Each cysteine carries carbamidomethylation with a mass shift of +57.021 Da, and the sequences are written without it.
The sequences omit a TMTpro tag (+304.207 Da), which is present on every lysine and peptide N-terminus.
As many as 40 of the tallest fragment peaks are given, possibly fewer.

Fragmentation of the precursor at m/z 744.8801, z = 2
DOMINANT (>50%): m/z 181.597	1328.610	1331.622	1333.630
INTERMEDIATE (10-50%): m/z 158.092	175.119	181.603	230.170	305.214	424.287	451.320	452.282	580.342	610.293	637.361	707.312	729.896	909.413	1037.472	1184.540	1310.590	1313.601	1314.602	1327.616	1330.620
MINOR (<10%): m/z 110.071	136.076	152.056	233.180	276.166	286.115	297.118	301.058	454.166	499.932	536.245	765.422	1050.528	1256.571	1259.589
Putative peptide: FQGQNGNYTR
How sure: confident
Elemental formula: C58[13C]7H98N18[15N]2O20 | Explained intensity: 29% | Bond coverage: 8 of 9 | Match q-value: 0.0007 | From protein: Large ribosomal subunit protein bL17m (Mrpl17, Q9D8P4) | Location: 97-106 | Taxon: Mus musculus | Precursor neutral mass: 1487.746 Da
Identified fragments:
175.119 y1
276.166 y2
610.293 y5
909.413 y8
1037.472 y9
452.282 b1
580.342 b2
637.361 b3
765.422 b4
1050.528 b7
158.092 y1-NH3
536.245 y4-NH3
707.312 y6-NH3
424.287 a1
286.115 internal-NGN
136.076 immonium Y
305.214 whole tag

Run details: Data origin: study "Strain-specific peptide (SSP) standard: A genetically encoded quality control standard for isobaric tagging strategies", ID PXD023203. Sample origin: Mus musculus. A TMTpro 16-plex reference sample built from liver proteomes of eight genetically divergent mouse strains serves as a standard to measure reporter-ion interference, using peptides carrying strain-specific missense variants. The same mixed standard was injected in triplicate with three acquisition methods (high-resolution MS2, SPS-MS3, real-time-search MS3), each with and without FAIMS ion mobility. Protein digestion was performed with trypsin. Peptides were fragmented with HCD and the spectra were recorded on Orbitrap Eclipse.